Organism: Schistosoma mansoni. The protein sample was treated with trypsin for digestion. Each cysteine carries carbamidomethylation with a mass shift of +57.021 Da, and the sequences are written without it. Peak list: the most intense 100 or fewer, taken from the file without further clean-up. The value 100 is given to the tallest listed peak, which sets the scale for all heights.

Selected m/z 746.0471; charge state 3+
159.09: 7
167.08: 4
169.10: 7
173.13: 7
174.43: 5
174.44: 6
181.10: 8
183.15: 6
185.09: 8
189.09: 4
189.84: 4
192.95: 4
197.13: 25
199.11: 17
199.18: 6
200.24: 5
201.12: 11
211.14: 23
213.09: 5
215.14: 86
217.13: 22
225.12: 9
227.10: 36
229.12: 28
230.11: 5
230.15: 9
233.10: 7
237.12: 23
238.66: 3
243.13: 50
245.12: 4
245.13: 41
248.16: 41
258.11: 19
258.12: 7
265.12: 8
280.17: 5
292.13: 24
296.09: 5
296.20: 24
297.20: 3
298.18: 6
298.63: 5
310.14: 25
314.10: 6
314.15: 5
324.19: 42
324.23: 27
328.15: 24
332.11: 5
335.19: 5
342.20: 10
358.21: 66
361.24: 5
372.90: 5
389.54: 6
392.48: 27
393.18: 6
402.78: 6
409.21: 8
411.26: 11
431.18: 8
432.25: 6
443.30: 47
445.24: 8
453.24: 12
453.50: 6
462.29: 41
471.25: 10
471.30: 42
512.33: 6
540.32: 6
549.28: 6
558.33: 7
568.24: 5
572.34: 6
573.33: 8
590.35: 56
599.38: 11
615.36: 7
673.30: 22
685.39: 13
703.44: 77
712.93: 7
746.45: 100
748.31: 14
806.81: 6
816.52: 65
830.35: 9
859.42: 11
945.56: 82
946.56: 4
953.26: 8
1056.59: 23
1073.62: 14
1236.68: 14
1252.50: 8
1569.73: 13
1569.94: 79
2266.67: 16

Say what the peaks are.
* 185.09 = int DP-CO
* 199.11 = int PE-CO
* 201.12 = int VE-CO
* 213.09 = int DP
* 215.14 = a2
* 225.12 = b2-H2O
* 227.10 = int PE
* 229.12 = int VE
* 230.11 = int QT
* 230.15 = y2-H2O
* 237.12 = int TY-CO
* 243.13 = b2
* 248.16 = y2
* 258.11 = int QE
* 265.12 = int TY
* 292.13 = int YQ
* 310.14 = int PET-H2O
* 314.10 = int ESD-H2O
* 324.19 = b3-H2O
* 328.15 = int PET
* 332.11 = int ESD
* 342.20 = b3
* 361.24 = y3
* 393.18 = int TYQ
* 431.18 = int VESD
* 453.24 = b4-H2O
* 462.29 = y4
* 471.25 = b4
* 572.34 = y5-H2O
* 573.33 = y5-NH3
* 590.35 = y5
* 673.30 = b6
* 703.44 = y6
* 748.31 = int PETYQE
* 816.52 = y7
* 945.56 = y8
* 946.56 = y8 13C
* 1056.59 = y9-NH3
* 1073.62 = y9
* 1236.68 = y10

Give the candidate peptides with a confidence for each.
#1 ELVESDPETYQELLQTLTK	0.99

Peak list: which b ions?
b2, b3, b4 and b6.

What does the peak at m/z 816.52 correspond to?
m/z 816.52 is due to y7, that is, the last 7 residues (LLQTLTK), charge 1+.